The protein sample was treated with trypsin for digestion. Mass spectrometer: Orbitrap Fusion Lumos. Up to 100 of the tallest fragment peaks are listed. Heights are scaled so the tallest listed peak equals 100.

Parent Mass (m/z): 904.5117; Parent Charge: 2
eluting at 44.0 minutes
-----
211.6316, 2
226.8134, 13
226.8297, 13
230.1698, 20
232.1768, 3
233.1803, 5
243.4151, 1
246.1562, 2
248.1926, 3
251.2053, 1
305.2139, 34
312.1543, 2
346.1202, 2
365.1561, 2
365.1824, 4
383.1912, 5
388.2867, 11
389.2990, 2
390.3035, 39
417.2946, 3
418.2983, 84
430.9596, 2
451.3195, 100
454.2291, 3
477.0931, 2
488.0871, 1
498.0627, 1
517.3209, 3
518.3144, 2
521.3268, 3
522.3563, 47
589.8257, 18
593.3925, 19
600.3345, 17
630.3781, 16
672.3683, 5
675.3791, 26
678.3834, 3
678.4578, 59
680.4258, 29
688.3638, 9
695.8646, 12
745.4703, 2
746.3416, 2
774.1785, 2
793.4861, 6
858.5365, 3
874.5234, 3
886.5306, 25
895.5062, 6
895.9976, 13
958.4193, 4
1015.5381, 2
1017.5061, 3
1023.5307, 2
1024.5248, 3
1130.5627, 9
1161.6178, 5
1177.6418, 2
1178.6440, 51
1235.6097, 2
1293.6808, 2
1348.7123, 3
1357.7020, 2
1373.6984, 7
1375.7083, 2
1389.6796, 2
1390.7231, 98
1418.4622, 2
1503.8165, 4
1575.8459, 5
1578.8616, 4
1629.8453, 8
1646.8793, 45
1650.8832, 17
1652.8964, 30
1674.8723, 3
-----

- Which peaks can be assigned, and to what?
  451.32 is y1, 1390.72 is y10, 418.30 is b1, 678.46 is y3, 1178.64 is y8, 390.30 is a1, 305.21 is tag ion, 589.83 is y8^2, 630.38 is b3, 896.00 is precursor-17^2, 695.86 is y10^2, 1130.56 is b8, 1373.70 is y10-17, 793.49 is y4, 895.51 is precursor-18^2, 1161.62 is y8-17, 1357.70 is b10, 1015.54 is b7, 1293.68 is y9

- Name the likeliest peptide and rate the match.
  [+304.2071]-IPDGQAEDARK[+304.2071], probability 0.98

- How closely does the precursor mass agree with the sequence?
  Calculation gives m/z 904.5115, hence an error of +0.2 ppm.

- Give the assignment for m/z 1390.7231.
  You are looking at y10 at m/z 1390.7231, which corresponds to the last 10 residues (PDGQAEDARK), charge 1+.

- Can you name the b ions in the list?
  b1, b3, b7, b8 and b10.

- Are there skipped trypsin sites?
  1 (after R10).